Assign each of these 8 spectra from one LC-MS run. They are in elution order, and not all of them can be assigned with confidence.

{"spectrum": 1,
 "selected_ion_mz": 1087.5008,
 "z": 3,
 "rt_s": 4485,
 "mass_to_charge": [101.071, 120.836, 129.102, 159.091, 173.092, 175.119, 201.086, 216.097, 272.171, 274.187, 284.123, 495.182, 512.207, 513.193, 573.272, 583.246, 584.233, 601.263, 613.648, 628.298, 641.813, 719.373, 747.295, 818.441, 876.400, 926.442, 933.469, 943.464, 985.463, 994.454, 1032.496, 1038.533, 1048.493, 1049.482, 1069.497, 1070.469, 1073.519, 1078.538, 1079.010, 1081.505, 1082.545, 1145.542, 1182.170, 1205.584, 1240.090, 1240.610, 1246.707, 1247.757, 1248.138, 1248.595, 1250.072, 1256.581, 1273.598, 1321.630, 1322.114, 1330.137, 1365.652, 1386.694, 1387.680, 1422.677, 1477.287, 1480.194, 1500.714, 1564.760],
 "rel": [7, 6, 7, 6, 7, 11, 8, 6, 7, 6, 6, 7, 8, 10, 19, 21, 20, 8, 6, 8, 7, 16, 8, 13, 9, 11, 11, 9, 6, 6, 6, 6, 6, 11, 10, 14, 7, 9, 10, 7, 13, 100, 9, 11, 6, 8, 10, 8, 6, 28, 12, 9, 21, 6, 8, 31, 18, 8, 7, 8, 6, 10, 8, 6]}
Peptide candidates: {"EATNNAYSN[Deamidated]TEVIHDVNIQPDDVSATGEVR with an M+1 precursor": "leaning", "EATN[Deamidated]NAYSN[Deamidated]TEVIHDVNIQPDDVSATGEVR": "doubtful"}
Measured neutral mass: 3259.481 Da (M+1 peak)
Labelled peaks for the leading candidate: 101.07 imm Q; 173.09 a2; 175.12 y1; 201.09 b2; 216.10 int TN; 274.19 y2; 284.12 b3-H2O; 512.21 b5-H2O; 513.19 b5-NH3; 573.27 y11²⁺; 583.25 b6-H2O; 584.23 b6-NH3; 601.26 b6; 628.30 y12-H2O²⁺; 719.37 y7; 747.30 b7-NH3; 818.44 y8; 926.44 y17²⁺; 933.47 y9; 1048.49 y10; 1049.48 b19-NH3²⁺; 1081.51 precursor-NH3³⁺; 1145.54 y11; 1240.09 y23-NH3²⁺; 1248.60 y23²⁺; 1256.58 y12-NH3; 1273.60 y12; 1321.63 y24-NH3²⁺; 1330.14 y24²⁺; 1365.65 y25²⁺; 1386.69 y13; 1422.68 y26²⁺; 1500.71 y14

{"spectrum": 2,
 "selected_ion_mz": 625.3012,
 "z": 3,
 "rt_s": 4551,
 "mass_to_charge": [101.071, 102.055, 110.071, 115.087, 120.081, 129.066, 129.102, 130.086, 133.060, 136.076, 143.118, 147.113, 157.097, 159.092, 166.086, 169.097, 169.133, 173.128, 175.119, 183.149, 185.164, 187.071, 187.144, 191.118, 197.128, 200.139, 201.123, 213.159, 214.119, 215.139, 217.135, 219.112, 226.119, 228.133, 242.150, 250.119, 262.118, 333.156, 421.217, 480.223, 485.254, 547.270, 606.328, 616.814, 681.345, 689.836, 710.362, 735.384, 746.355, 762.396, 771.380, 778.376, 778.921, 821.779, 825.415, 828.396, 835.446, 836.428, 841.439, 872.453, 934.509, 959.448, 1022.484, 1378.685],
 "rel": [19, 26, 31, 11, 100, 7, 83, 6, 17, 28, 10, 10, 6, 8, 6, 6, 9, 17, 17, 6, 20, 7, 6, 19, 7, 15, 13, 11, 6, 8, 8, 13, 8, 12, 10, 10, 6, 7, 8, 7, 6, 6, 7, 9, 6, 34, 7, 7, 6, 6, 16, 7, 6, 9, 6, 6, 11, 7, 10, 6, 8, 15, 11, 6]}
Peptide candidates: {"AFNYPSEMVNGVFDRK": "fairly confident"}
Elemental formula: C84H124N22O25S; Bonds covered: 6 of 15; Measured neutral mass: 1872.882 Da
Labelled peaks: 102.06 imm E; 120.08 imm F; 129.10 y1-H2O; 130.09 y1-NH3; 136.08 imm Y; 147.11 y1; 191.12 a2; 219.11 b2; 333.16 b3; 689.84 y12²⁺; 771.38 y13²⁺; 828.40 y14²⁺; 835.45 y7; 934.51 y8; 1378.69 y12

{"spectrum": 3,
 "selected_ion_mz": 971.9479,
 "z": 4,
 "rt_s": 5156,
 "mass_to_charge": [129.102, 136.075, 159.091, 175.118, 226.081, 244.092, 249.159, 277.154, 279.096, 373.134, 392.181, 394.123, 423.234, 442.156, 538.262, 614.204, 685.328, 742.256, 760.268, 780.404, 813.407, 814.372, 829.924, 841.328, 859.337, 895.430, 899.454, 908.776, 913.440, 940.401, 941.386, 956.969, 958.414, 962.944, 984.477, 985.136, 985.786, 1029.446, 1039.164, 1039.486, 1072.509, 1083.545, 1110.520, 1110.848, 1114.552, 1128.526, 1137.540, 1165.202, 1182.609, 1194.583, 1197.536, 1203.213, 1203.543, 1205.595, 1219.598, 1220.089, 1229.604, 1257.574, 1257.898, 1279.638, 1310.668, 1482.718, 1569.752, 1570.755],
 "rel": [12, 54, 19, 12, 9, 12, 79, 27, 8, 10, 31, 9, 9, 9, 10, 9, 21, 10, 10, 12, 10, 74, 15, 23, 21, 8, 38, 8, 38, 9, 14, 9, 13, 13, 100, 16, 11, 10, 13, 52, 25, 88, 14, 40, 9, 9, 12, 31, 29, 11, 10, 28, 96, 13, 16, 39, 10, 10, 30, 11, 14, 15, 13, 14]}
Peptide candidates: {"IYDYDVYNDLGDPDKGEN[Deamidated]HARPVLGGN[Deamidated]DTFPYPR": "leaning"}
Measured neutral mass: 3883.762 Da
Labelled peaks: 136.08 imm Y; 175.12 y1; 249.16 a2; 277.15 b2; 279.10 int YD; 392.18 b3; 394.12 int DYD; 780.40 y6; 895.43 y7; 899.45 y16²⁺; 908.78 y25³⁺; 956.97 y17²⁺; 985.14 y27³⁺; 1039.49 y28³⁺; 1072.51 y29³⁺; 1110.85 y30³⁺; 1165.20 y31³⁺; 1203.54 y32³⁺; 1220.09 y22²⁺; 1257.90 y33³⁺

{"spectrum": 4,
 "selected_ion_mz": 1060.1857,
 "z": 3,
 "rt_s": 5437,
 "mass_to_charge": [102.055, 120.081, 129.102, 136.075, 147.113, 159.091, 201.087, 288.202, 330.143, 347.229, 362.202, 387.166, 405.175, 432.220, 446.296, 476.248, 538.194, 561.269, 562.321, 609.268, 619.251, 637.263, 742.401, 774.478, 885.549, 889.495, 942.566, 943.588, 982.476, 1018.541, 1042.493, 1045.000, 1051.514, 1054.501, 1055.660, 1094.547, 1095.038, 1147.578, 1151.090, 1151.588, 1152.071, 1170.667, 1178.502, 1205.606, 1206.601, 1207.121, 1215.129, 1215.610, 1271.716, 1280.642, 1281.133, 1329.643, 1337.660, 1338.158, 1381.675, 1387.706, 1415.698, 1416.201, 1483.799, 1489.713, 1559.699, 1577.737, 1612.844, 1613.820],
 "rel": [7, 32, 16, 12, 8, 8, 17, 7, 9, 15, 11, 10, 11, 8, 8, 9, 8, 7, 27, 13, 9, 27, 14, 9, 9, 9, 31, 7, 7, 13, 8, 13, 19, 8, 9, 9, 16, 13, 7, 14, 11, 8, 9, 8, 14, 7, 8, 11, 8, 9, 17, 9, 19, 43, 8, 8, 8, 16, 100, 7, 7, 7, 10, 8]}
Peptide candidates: {"EAFGVNMQIVRNLQ[Deamidated]GENEEEDSGAIVTVK with an M+1 precursor": "tentative", "EAFGVNMQ[Deamidated]IVRNLQGEN[Deamidated]EEEDSGAIVTVK": "doubtful", "EAFGVNMQIVRN[Deamidated]LQGEN[Deamidated]EEEDSGAIVTVK": "doubtful", "EAFGVN[Deamidated]MQIVRNLQGEN[Deamidated]EEEDSGAIVTVK": "doubtful"}
Measured neutral mass: 3177.535 Da (M+1 peak)
Labelled peaks for the leading candidate: 102.06 a1; 120.08 imm F; 129.10 y1-H2O; 147.11 y1; 201.09 b2; 330.14 b3-H2O; 347.23 y3; 387.17 b4-H2O; 405.18 b4; 446.30 y4; 774.48 y8; 889.50 y9; 1018.54 y10; 1045.00 y19²⁺; 1094.55 y20²⁺; 1147.58 y11; 1151.09 y21²⁺; 1151.59 y21²⁺ 13C; 1206.60 y22-NH3²⁺; 1215.13 y22²⁺; 1280.64 y23²⁺; 1281.13 y23²⁺ 13C; 1337.66 y24²⁺; 1338.16 y24²⁺ 13C; 1415.70 y26²⁺; 1416.20 y26²⁺ 13C; 1559.70 y15-NH3

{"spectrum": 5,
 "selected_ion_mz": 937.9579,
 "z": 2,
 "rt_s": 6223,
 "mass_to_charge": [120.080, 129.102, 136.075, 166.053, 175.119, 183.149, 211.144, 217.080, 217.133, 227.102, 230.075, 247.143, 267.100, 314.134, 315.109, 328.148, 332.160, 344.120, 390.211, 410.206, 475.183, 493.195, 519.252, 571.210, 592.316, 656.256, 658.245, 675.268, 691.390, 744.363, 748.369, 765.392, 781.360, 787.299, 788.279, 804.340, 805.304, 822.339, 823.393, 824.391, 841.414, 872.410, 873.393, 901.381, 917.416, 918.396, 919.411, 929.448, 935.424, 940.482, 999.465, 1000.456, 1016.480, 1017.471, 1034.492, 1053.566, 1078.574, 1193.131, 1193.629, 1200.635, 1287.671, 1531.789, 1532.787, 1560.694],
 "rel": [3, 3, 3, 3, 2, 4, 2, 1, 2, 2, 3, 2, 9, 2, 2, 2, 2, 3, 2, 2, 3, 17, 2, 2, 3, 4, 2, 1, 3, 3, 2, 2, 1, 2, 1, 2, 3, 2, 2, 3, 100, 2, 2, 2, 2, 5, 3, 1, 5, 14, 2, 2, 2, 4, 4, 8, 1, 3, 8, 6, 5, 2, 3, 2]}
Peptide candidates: {"NN[Deamidated]NPFSFLVPPQESQR": "leaning", "N[Deamidated]NNPFSFLVPPQESQR": "doubtful"}
Measured neutral mass: 1873.901 Da
Labelled peaks for the leading candidate: 120.08 imm F; 175.12 y1; 217.08 int ES; 230.08 b2; 332.16 int PFS; 344.12 b3; 390.21 y3; 519.25 y4; 571.21 b5-NH3; 592.32 int PFSFL; 658.25 b6-NH3; 675.27 b6; 744.36 y6; 822.34 b7; 824.39 y7-NH3; 841.41 y7; 917.42 b8-H2O; 918.40 b8-NH3; 929.45 precursor-NH3²⁺; 935.42 b8; 940.48 y8; 1016.48 b9-H2O; 1017.47 b9-NH3; 1034.49 b9; 1053.57 y9; 1200.64 y10; 1287.67 y11; 1531.79 y13; 1532.79 y13 13C

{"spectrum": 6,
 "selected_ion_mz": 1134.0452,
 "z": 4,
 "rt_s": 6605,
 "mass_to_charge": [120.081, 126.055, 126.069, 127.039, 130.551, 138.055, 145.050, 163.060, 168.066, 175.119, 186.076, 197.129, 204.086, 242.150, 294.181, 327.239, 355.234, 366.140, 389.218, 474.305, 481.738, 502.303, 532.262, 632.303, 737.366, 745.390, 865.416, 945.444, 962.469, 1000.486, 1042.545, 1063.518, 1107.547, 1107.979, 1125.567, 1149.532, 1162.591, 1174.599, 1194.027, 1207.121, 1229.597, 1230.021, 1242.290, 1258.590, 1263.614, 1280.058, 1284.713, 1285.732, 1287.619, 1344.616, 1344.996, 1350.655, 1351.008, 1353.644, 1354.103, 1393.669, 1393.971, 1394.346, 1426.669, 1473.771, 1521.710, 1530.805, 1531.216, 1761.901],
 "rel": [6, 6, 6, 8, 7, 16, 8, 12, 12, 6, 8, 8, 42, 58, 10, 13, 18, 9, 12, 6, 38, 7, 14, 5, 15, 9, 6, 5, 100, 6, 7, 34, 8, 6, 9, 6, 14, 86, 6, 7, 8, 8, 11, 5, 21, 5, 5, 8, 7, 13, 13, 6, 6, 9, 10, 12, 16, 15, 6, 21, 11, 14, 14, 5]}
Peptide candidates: {"GALIFGDAPNNM[Oxidation]QQFHNQDIFHDLAFTPLTVTPQGEYNVR with an M+1 precursor": "doubtful", "GALIFGDAPN[Deamidated]NM[Oxidation]QQFHNQDIFHDLAFTPLTVTPQGEYNVR": "doubtful", "GALIFGDAPNN[Deamidated]M[Oxidation]QQFHNQDIFHDLAFTPLTVTPQGEYNVR": "doubtful", "GALIFGDAPNNM[Oxidation]QQFHN[Deamidated]QDIFHDLAFTPLTVTPQGEYNVR": "doubtful"}
Measured neutral mass: 4532.152 Da (M+1 peak)
Labelled peaks for the leading candidate: 120.08 imm F; 175.12 y1; 242.15 b3; 327.24 a4; 355.23 b4; 474.31 a5; 481.74 y8²⁺; 502.30 b5; 532.26 y9²⁺; 745.39 b8; 865.42 y7; 945.44 y8-NH3; 962.47 y8; 1063.52 y9; 1162.59 y10; 1473.77 y13

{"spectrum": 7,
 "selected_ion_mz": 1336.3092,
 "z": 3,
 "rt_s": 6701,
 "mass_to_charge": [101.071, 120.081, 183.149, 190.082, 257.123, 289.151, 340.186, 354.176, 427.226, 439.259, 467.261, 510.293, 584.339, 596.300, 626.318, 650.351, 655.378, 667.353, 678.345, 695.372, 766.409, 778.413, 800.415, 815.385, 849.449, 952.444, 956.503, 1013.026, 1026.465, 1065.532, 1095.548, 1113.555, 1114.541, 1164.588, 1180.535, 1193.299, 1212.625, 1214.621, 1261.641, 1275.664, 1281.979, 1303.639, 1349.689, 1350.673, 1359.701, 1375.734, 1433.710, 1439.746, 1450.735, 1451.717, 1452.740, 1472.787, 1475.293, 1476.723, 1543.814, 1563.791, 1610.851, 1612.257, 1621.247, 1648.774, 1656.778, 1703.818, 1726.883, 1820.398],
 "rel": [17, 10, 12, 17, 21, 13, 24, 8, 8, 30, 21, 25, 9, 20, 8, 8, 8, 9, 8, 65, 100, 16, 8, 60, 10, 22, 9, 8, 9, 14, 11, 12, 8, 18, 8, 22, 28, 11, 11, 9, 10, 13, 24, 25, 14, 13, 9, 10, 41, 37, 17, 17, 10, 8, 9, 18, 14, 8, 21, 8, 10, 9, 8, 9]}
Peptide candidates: {"AGQPIEVAPSYVFLAC[Carbamidomethyl]NQC[Carbamidomethyl]SSYITGQVLHPN[Deamidated]GGTVVNG with an M+1 precursor": "tentative", "AGQPIEVAPSYVFLAC[Carbamidomethyl]N[Deamidated]QC[Carbamidomethyl]SSYITGQVLHPN[Deamidated]GGTVVNG": "doubtful", "AGQPIEVAPSYVFLAC[Carbamidomethyl]NQ[Deamidated]C[Carbamidomethyl]SSYITGQVLHPN[Deamidated]GGTVVNG": "doubtful"}
Measured neutral mass: 4005.906 Da (M+1 peak)
Labelled peaks for the leading candidate: 101.07 a2; 120.08 imm F; 190.08 y2; 257.12 b3; 289.15 y3; 340.19 int PIE; 354.18 b4; 467.26 b5; 510.29 int PIEVA; 596.30 b6; 678.35 b7-NH3; 695.37 b7; 766.41 b8; 815.39 y9; 952.44 y10; 1065.53 y11; 1095.55 b11-H2O; 1113.56 b11; 1164.59 y12; 1212.63 b12; 1349.69 y14; 1359.70 b13; 1433.71 y15-NH3; 1450.74 y15; 1472.79 b14; 1543.81 b15; 1563.79 y16; 1612.26 y30-NH3²⁺; 1703.82 b16; 1726.88 y17

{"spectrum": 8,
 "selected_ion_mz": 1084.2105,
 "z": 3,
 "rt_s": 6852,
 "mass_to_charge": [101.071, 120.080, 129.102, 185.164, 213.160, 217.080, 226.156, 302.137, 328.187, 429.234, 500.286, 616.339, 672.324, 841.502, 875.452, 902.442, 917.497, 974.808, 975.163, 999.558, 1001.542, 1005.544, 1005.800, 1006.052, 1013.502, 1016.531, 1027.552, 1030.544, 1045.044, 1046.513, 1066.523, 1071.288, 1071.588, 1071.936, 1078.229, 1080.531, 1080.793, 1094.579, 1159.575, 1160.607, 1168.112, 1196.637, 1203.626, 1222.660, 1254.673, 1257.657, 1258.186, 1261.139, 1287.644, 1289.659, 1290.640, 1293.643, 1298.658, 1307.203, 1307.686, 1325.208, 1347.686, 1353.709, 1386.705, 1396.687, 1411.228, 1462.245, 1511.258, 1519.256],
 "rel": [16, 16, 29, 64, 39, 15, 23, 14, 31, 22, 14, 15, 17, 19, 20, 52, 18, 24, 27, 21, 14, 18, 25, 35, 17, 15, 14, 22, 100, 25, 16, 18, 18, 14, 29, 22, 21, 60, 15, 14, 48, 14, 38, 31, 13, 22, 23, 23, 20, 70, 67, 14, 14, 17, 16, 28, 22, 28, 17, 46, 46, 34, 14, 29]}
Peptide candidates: {"LVDAN[Deamidated]GTGDAFVGGFLSQLVQEKPIEEC[Carbamidomethyl]VR with an M+1 precursor": "fairly confident"}
Elemental formula: C142H225N37O48S; Bonds covered: 14 of 29; Measured neutral mass: 3249.610 Da (M+1 peak)
Labelled peaks: 101.07 imm Q; 120.08 imm F; 185.16 a2; 213.16 b2; 226.16 int KP; 328.19 b3; 672.32 b7; 902.44 y7; 1013.50 y8-NH3; 1016.53 y17²⁺; 1030.54 y8; 1045.04 y18²⁺; 1094.58 y19²⁺; 1159.58 y9; 1168.11 y20²⁺; 1203.63 y21²⁺; 1261.14 y22²⁺; 1287.64 y10; 1289.66 y23²⁺; 1386.71 y11; 1519.26 y28²⁺

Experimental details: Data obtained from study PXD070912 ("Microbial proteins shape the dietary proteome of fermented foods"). Digestion: trypsin. The fragmentation method was HCD, and the measurements were made on Orbitrap Exploris 480.